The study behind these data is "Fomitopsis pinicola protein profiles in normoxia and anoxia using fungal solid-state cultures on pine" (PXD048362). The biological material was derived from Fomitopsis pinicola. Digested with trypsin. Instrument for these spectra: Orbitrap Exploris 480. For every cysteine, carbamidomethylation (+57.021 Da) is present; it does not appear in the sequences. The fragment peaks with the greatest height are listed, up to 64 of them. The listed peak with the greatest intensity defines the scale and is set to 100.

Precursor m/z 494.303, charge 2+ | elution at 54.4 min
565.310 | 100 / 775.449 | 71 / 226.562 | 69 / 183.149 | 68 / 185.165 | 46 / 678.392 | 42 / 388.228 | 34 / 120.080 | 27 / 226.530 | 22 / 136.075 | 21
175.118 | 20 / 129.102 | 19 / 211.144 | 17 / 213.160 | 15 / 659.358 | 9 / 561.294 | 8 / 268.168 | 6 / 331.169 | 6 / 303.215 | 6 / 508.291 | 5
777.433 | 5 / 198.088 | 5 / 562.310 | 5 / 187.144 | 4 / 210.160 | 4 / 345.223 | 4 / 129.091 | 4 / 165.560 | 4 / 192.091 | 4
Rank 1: LVPIGYGIR (very high, 99%)
Modifications: none | Chemical formula: C47H78N12O11 | Monoisotopic mass: 986.5913 Da | Share of listed intensity explained: 69% | Bonds covered: 6 of 8 | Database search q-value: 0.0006 | Precursor neutral mass: 986.591 Da | Order not shown by the fragments: L1-V2, G7-I8
What each peak is: {"136.075": "Y immonium", "175.118": "y1", "183.149": "int. PI-CO", "185.165": "a2", "211.144": "int. PI", "213.160": "b2", "268.168": "int. PIG", "345.223": "y3", "388.228": "y7^2", "508.291": "y4", "565.310": "y5", "678.392": "y6", "775.449": "y7"}